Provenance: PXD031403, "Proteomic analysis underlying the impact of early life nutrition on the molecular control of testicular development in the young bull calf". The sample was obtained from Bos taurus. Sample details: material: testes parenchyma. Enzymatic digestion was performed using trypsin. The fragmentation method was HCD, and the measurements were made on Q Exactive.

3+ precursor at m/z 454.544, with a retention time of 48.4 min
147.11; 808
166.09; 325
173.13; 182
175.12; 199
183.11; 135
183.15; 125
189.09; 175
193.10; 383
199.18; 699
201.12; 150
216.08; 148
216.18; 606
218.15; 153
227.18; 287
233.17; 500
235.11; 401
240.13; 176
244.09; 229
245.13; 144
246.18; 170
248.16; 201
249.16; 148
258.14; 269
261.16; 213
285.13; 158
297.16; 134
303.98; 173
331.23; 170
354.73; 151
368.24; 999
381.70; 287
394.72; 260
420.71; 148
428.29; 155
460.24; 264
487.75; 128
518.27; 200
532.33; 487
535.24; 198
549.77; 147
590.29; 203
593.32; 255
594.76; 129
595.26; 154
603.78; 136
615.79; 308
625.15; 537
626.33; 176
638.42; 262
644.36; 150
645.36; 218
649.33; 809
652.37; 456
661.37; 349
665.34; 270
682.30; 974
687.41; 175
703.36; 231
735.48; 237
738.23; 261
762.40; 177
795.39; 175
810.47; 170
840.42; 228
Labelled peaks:
| m/z | ion |
|---|---|
| 147.11 | y1 |
| 246.18 | y2 |
| 703.36 | y6 |
| 840.42 | y7 |
| 420.71 | y7^2 |
| 615.79 | y10^2 |
Peptide: MDQFHLDDNVK
Confidence: probable
Modifications: none; Theoretical neutral mass: 1360.6082 Da; Residues the ladder does not order: D2-F4, L6-N9